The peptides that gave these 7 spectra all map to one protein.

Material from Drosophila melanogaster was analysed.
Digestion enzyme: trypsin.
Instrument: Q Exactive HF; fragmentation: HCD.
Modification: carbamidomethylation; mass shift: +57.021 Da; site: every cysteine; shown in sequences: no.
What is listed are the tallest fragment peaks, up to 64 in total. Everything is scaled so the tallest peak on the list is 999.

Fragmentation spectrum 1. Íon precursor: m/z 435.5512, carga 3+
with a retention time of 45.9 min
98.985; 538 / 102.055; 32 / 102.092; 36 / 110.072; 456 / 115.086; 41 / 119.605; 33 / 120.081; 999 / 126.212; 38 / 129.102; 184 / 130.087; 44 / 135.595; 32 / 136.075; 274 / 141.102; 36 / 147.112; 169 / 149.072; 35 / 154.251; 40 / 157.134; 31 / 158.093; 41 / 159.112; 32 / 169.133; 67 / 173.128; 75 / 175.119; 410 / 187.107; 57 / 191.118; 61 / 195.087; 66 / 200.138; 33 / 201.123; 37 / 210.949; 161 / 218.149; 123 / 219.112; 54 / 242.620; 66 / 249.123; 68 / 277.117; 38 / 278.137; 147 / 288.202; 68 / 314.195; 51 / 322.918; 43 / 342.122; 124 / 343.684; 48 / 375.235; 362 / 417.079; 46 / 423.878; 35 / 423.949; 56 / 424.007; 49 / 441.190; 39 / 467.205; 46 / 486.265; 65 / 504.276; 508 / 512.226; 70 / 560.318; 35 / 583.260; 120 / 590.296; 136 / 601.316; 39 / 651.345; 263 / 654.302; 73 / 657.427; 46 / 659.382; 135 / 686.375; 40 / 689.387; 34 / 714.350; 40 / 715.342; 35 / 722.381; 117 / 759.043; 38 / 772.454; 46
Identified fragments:
  102.055 imm. E
  110.072 imm. H
  120.081 imm. F
  158.093 y1-NH3
  173.128 int(SL-CO)
  175.119 y1
  191.118 int(AF-CO)
  195.087 b2
  201.123 int(SL)
  219.112 int(AF)
  249.123 int(FE-CO)
  277.117 int(FE)
  288.202 y2
  342.122 b3
  375.235 y3
  441.190 b4
  486.265 y4-H2O
  504.276 y4
  512.226 b5
  583.260 b6
  651.345 y5
  654.302 b7
  722.381 y6
Candidate peptides:
#1 GHM(+15.99)VAAAFESLR 99%

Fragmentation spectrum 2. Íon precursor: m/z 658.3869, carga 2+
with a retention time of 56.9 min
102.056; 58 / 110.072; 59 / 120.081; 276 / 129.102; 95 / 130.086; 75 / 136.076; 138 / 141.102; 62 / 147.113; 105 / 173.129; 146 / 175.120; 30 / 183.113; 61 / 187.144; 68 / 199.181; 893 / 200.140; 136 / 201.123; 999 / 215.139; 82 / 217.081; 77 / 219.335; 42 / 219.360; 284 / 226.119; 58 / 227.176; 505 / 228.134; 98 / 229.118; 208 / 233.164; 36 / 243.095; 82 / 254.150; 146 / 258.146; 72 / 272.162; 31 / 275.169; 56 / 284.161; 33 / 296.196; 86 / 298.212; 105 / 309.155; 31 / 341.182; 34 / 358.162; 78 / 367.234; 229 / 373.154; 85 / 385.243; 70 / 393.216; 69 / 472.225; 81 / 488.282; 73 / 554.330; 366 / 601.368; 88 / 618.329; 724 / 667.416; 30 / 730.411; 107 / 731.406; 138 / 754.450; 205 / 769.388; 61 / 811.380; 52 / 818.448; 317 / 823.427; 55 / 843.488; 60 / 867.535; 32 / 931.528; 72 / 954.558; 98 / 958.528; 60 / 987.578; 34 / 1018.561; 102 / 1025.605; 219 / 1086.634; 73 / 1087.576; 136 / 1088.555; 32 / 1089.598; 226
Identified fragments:
  129.102 y1-H2O
  130.086 y1-NH3
  147.113 y1
  199.181 a2
  227.176 b2
  254.150 int(IAS-H2O)
  272.162 int(IAS)
  298.212 b3
  367.234 b4-H2O
  373.154 int(PQM(+15.99))
  385.243 b4
  393.216 y3
  472.225 int(PQM(+15.99)V)
  554.330 y5-CH4SO
  618.329 y5
  667.416 y6-CH4SO
  731.406 y6
  754.450 y7-CH4SO
  818.448 y7
  867.535 y8-CH4SO
  931.528 y8
  954.558 y9-CH4SO
  1018.561 y9
  1025.605 y10-CH4SO
  1089.598 y10
Candidate peptides:
#1 LIASISLPQM(+15.99)VK 99%

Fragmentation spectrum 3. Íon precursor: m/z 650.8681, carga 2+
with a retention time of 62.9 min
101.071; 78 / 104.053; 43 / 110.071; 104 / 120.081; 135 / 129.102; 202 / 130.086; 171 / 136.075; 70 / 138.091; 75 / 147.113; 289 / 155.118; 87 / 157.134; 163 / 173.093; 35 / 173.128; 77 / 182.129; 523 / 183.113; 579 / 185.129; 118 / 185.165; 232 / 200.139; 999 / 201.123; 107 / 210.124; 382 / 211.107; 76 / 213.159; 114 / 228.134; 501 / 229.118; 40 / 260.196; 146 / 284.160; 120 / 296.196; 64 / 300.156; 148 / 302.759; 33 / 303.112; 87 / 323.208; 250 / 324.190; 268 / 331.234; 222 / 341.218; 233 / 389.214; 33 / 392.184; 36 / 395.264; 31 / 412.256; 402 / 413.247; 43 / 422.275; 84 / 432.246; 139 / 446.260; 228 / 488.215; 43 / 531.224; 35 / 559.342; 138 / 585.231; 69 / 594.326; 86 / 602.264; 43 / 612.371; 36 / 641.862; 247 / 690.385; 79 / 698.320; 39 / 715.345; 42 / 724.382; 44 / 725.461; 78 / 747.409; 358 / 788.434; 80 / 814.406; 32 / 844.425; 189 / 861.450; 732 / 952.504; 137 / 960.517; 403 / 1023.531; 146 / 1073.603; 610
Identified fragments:
  101.071 a1
  104.053 imm. M
  129.102 y1-H2O
  130.086 y1-NH3
  147.113 y1
  157.134 int(AL-CO)
  185.129 int(AL)
  185.165 int(VL-CO)
  200.139 a2
  201.123 int(LD-CO)
  210.124 b2-H2O
  211.107 b2-NH3
  213.159 int(VL)
  228.134 b2
  229.118 int(LD)
  260.196 y2
  300.156 int(LDA)
  303.112 int(NGM)
  323.208 b3-H2O
  324.190 b3-NH3
  331.234 y3
  341.218 b3
  422.275 b4-H2O
  446.260 y4
  559.342 y5
  594.326 b6-NH3
  641.862 precursor-H2O 2+
  690.385 y6
  724.382 b7-H2O
  747.409 y7
  844.425 y8-NH3
  861.450 y8
  960.517 y9
  1023.531 b10-H2O
  1073.603 y10
Candidate peptides:
#1 QVLVNGMLDALK 99%

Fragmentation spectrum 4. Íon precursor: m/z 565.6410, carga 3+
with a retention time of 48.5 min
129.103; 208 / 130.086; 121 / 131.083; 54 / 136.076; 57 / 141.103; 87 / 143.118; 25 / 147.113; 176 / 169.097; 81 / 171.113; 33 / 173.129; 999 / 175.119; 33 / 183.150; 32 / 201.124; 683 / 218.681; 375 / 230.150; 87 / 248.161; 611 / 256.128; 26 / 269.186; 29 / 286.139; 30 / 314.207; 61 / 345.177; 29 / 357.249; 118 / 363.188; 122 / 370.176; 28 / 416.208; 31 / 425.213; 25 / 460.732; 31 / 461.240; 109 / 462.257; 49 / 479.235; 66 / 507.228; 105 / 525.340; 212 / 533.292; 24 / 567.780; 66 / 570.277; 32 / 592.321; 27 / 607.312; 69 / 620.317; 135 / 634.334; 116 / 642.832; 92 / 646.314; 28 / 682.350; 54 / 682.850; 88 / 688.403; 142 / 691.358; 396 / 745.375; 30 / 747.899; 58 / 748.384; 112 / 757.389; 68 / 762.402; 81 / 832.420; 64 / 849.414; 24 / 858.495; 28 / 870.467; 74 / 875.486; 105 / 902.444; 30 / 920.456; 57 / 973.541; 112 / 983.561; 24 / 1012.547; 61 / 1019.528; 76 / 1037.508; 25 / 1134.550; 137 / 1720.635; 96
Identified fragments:
  129.103 y1-H2O
  130.086 y1-NH3
  141.103 int(PA-CO)
  143.118 int(AV-CO)
  147.113 y1
  169.097 int(PA)
  171.113 int(AV)
  173.129 a2
  201.124 b2
  230.150 y2-H2O
  248.161 y2
  256.128 int(PAS)
  286.139 int(AVD)
  314.207 b3
  345.177 y3-H2O
  363.188 y3
  461.240 y13 3+
  462.257 y4
  507.228 int(PASNH)
  533.292 y5
  607.312 y11 2+
  620.317 int(PASNHL)
  642.832 y12 2+
  682.350 y13-H2O 2+
  682.850 y13-NH3 2+
  691.358 y13 2+
  745.375 y7-NH3
  747.899 y14 2+
  762.402 y7
  875.486 y8
  1012.547 y9
Candidate peptides:
#1 SLLPASNHLQTAVDTK 99%

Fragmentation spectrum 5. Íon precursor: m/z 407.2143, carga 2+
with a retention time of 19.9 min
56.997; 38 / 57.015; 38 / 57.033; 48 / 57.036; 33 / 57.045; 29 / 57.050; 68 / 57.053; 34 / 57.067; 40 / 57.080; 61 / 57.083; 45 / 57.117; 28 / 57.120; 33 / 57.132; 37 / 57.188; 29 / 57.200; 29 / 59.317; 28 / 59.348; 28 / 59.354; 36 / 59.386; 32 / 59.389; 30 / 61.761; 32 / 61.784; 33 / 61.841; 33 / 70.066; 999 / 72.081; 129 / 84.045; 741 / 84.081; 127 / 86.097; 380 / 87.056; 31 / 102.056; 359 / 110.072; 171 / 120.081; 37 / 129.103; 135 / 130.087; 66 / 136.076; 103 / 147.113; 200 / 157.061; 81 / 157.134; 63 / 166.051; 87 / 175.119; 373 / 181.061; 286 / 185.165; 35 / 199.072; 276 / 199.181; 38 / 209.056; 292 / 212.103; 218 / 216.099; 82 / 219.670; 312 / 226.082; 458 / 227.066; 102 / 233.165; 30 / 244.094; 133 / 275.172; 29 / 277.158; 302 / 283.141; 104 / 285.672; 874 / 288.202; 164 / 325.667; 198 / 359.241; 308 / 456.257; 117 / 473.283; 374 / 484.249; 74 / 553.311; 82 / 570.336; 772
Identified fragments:
  70.066 imm. P
  84.045 imm. E-H2O
  86.097 imm. L/I
  87.056 imm. N
  102.056 a1
  175.119 y1
  212.103 int(NP)
  216.099 a2
  226.082 b2-H2O
  227.066 b2-NH3
  244.094 b2
  277.158 y5-NH3 2+
  283.141 int(PNA)
  285.672 y5 2+
  288.202 y2
  359.241 y3
  456.257 y4-NH3
  473.283 y4
  553.311 y5-NH3
  570.336 y5
Candidate peptides:
#1 ENPNAIR 99%

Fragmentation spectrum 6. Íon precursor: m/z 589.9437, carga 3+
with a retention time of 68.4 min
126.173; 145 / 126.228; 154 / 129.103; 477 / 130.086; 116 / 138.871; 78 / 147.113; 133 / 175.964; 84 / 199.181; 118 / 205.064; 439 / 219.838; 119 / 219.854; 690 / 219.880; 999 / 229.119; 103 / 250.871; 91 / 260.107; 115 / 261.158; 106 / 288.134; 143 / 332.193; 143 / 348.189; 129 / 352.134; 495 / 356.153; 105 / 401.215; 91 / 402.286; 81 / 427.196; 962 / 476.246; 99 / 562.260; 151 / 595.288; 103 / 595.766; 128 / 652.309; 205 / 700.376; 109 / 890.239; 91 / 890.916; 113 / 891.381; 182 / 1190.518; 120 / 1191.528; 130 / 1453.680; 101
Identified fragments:
  129.103 y1-H2O
  130.086 y1-NH3
  147.113 y1
  205.064 b2
  261.158 y2
  288.134 b3-CH4SO
  332.193 y3
  352.134 b3
  595.766 y10 2+
  652.309 y11 2+
  891.381 y7
  1190.518 y10
  1191.528 y10 iso1
Candidate peptides:
#1 M(+15.99)GFLIDALCHFDANK 99%

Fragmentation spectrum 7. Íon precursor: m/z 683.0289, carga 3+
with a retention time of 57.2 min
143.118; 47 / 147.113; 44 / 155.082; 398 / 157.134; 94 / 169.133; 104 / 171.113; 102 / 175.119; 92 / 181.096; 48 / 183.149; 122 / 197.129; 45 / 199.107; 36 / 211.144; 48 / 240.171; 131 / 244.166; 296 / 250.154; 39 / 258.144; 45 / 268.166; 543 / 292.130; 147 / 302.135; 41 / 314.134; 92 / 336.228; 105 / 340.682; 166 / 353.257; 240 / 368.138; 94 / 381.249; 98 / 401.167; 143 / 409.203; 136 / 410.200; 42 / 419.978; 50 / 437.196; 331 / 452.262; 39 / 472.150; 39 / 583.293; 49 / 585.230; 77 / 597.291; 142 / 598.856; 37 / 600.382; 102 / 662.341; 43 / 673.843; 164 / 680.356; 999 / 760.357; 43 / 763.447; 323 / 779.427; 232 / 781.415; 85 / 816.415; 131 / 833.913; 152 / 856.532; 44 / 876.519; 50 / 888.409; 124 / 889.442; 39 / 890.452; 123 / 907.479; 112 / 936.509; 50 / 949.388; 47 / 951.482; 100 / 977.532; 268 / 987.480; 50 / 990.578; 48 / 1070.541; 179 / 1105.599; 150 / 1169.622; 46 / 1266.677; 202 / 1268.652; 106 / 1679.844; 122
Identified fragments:
  147.113 y1
  155.082 b2
  169.133 int(PV-CO)
  171.113 int(PT-CO)
  181.096 int(PT-H2O)
  183.149 int(PL-CO)
  197.129 int(PV)
  199.107 int(PT)
  211.144 int(PL)
  240.171 a3
  244.166 y2
  250.154 b3-H2O
  268.166 b3
  292.130 int(YQ)
  314.134 int(PTD)
  340.682 y6 2+
  353.257 a4
  381.249 b4
  401.167 int(PTDS)
  437.196 int(PMAH)
  452.262 y4
  583.293 y5
  597.291 int(PTDSPV)
  680.356 y6
  779.427 y7
  781.415 b8
  833.913 y15 2+
  890.452 y16 2+
  907.479 y8
  977.532 b10
  1070.541 y9
  1169.622 y10
  1266.677 y11
  1268.652 b12
Candidate peptides:
#1 GPLLPTDSPVYQVPMAHPK 99%

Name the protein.
GH07286p (Dmel\CG13850, Q9VD14).

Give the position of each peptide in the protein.
GHMVAAAFESLR (60-71), LIASISLPQMVK (196-207), GPLLPTDSPVYQVPMAHPK (418-436), QVLVNGMLDALK (439-450), SLLPASNHLQTAVDTK (451-466), MGFLIDALCHFDANK (467-481), ENPNAIR (489-495).

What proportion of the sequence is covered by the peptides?
The peptides include 93 of the 564 residues of the protein (16%).